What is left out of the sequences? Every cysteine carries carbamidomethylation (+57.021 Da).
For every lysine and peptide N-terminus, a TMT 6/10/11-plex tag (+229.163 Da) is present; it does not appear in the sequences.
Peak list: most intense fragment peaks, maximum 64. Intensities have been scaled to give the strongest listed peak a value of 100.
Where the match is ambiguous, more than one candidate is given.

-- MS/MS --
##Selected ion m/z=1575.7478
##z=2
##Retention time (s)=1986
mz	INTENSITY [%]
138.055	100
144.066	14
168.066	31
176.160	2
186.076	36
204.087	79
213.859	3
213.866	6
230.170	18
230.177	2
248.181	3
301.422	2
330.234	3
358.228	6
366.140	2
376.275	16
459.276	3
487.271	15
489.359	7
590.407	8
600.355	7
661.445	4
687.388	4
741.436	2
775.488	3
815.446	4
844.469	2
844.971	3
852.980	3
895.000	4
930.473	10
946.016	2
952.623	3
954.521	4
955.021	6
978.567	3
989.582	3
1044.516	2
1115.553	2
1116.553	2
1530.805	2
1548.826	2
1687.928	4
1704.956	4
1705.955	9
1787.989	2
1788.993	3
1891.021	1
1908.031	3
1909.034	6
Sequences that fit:
#1 QELSQDNATLK carrying about 1445 Da of N-glycan of unsettled composition, taking the precursor as the M+1 isotope peak (0.90)
Ions assigned: HexNAc fragment oxonium = 138.055, HexNAc oxonium = 204.087, HexNAc-H2O oxonium = 186.076, HexNAc-2H2O oxonium = 168.066, tag ion = 230.170, y(1) = 376.275, b(2) = 487.271, HexNAc fragment oxonium = 144.066, b(6) = 930.473, y(3) = 590.407, y(2) = 489.359, b(3) = 600.355, Y1^2 isotope = 955.021, b(1) = 358.228, Y1 isotope = 1909.034, b(4) = 687.388, y(4) = 661.445, b(5) = 815.446, Y0 = 1704.956, Y1^2 = 954.521, Y0^2 = 852.980, Y1 = 1908.031, a(2) = 459.276, a(1) = 330.234, y(5) = 775.488, b(8) isotope = 1116.553, HexHexNAc oxonium = 366.140, b(8) = 1115.553, b(7) = 1044.516

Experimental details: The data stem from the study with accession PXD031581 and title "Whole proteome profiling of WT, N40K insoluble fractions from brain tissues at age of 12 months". In terms of species, the sample is from Mus musculus. Insoluble proteome of hippocampus from 12-month-old wild-type and N40K transgenic mice (splicing-related Alzheimer's disease model) was profiled to find protein changes in insoluble fractions. Samples were TMT-multiplexed and fractionated by basic pH reverse-phase chromatography before LC-MS/MS. The sample was digested using trypsin. Instrument: Q Exactive HF, HCD.